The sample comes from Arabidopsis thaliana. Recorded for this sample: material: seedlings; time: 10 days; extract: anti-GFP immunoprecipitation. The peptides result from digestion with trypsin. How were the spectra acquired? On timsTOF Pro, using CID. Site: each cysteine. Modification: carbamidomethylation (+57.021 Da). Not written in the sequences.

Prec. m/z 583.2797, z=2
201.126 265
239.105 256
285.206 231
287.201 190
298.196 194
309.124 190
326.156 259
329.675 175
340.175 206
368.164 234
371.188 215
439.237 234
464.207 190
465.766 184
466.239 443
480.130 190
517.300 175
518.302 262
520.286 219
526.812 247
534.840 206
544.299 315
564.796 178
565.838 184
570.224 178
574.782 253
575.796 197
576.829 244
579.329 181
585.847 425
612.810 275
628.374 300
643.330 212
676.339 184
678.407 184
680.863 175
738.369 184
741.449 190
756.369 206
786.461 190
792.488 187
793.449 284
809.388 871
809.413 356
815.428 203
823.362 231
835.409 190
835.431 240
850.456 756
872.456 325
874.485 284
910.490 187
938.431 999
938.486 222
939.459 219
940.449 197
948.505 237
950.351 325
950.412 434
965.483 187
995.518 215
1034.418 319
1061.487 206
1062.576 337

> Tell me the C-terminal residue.
Arginine (R)

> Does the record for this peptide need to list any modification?
Modifications to report: none.

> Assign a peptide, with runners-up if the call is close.
NIEDDLYQR 0.95

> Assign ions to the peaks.
y3	466.24
y4	579.33
y5-H2O	676.34
y6	809.39
y7	938.43

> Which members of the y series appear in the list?
y3, y4, y6 and y7.

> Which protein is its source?
Protein virilizer homolog (VIR, F4J8G7), residues 1478 to 1486; it is shared, with other genes numbering 3.

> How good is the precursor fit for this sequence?
By calculation the m/z is 583.2778, which means an error of +3.2 ppm.